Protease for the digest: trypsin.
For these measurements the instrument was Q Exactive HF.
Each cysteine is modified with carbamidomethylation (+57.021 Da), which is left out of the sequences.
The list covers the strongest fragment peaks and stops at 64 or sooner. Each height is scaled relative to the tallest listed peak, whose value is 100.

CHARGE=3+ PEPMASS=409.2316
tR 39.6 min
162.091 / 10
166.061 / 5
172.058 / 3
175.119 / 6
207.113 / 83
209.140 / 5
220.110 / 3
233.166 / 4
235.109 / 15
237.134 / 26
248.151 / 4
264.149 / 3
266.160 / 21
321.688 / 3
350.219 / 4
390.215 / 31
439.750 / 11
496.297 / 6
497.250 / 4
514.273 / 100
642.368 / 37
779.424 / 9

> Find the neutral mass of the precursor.
First m/z − 1.00728, then × 3: 1224.673 Da.

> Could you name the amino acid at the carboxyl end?
R, arginine.

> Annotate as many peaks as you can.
[(175.12, "y1"), (514.27, "y4"), (642.37, "y5"), (321.69, "y5(2+)"), (779.42, "y6"), (390.22, "y6(2+)"), (439.75, "y7(2+)"), (496.30, "y8(2+)"), (235.11, "b2"), (497.25, "y4-NH3"), (207.11, "a2"), (209.14, "internal-VH-CO"), (237.13, "internal-VH"), (266.16, "internal-HK"), (350.22, "internal-IVH")]

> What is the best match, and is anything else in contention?
#1 SFIVHKPNQR (99%)

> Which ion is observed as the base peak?
The peak at m/z 514.273 is y4: the last 4 residues (PNQR), charge 1+.